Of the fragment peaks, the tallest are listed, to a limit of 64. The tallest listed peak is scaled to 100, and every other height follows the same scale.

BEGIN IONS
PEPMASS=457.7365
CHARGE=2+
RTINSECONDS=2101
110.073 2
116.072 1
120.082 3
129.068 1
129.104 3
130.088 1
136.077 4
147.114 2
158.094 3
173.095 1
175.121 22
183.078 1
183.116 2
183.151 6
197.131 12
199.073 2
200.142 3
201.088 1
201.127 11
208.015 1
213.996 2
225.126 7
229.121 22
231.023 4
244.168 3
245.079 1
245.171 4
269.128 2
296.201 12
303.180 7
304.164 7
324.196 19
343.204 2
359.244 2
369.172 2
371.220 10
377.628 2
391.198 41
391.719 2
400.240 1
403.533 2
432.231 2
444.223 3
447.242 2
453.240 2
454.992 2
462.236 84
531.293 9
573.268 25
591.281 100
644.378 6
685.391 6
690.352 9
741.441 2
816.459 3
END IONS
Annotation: {"158.09": "y1-NH3", "173.10": "int. EA-CO", "175.12": "y1", "183.08": "int. EA-H2O", "197.13": "a2", "201.09": "int. EA", "201.13": "int. VE-CO", "225.13": "b2", "229.12": "int. VE", "296.20": "a3", "304.16": "y2", "324.20": "b3", "391.20": "y3", "444.22": "y4-H2O", "453.24": "b4", "462.24": "y4", "573.27": "y5-H2O", "591.28": "y5", "690.35": "y6"}
First choice: (pyro)-QLVEASER
ID confidence: 99%
Elemental formula: C38H63N11O15
Calculated monoisotopic mass: 913.4505 Da
Precursor mass error: +8.7 ppm
Matched intensity: 78%
Cleavages seen: 6 of 7
From protein: Serine/threonine-protein kinase MRCK beta (CDC42BPB, Q9Y5S2)
Location: 548-555
Species: Homo sapiens

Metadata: Organism(s): Homo sapiens. The protein sample was treated with trypsin for digestion. Peptides were fragmented with HCD.